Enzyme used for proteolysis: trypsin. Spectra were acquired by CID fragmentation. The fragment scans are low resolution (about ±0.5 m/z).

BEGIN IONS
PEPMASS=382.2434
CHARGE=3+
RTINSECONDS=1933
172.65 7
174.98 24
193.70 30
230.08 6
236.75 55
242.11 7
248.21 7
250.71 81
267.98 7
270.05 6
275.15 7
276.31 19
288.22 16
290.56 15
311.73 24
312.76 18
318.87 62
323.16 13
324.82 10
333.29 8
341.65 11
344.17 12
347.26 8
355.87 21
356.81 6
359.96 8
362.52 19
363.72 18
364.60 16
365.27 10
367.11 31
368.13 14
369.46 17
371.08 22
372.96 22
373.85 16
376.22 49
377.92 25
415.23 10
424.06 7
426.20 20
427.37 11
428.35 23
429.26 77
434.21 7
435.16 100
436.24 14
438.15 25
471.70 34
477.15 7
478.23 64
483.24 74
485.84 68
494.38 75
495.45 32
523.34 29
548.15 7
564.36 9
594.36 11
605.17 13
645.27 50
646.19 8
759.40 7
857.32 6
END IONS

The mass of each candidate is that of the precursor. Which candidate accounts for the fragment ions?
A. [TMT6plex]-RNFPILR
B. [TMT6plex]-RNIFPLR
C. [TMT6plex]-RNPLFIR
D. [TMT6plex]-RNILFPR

[TMT6plex]-RNPLFIR, option C. Matched b and y ions by option: 11 for A, 10 for B, 14 for C and 8 for D.

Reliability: 99%
Matched peaks:
  174.98 y1+
  193.70 b1++
  250.71 b2++
  270.05 y2-H2O+
  288.22 y2+
  323.16 y5++
  355.87 b4++
  376.22 parent-H2O+++
  429.26 b5++
  435.16 y3+
  436.24 y3+ iso1
  485.84 b6++
  548.15 y4+
  645.27 y5+
  646.19 y5+ iso1
  759.40 y6+
  857.32 b5+